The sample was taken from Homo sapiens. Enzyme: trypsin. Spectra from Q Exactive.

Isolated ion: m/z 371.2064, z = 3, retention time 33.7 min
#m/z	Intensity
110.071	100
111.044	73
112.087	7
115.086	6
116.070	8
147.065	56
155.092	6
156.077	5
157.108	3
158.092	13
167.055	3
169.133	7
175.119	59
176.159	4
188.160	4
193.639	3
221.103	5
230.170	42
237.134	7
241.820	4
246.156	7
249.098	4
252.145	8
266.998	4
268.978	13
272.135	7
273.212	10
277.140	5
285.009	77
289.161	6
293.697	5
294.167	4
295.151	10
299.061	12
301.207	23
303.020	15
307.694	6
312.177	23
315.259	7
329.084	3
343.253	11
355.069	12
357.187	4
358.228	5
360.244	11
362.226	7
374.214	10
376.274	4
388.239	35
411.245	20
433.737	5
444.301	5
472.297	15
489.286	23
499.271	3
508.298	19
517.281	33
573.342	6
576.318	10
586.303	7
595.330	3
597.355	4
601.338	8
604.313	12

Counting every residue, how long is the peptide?
It contains 8 residues.

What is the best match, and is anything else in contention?
1. (tmt)-ASESPVHR [almost certain]

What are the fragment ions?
[(110.071, "imm. H"), (112.087, "imm. R-NH3"), (157.108, "y1-H2O"), (158.092, "y1-NH3"), (175.119, "y1"), (230.170, "intact tag"), (237.134, "int VH"), (273.212, "a1"), (289.161, "y5-H2O 2+"), (294.167, "y2-H2O"), (295.151, "y2-NH3"), (301.207, "b1"), (312.177, "y2"), (360.244, "a2"), (388.239, "b2"), (411.245, "y3"), (489.286, "a3"), (499.271, "b3-H2O"), (508.298, "y4"), (517.281, "b3"), (576.318, "a4"), (586.303, "b4-H2O"), (595.330, "y5"), (604.313, "b4")]

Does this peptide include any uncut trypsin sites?
No.

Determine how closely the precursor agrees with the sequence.
Using the theoretical m/z of 371.2068, one obtains an error of -1.0 ppm.

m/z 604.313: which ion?
m/z 604.313 = b4; the first 4 residues (ASES), charge 1+.

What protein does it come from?
Polyisoprenoid diphosphate/phosphate phosphohydrolase PLPP6 (PLPP6, Q8IY26), residues 60 to 67.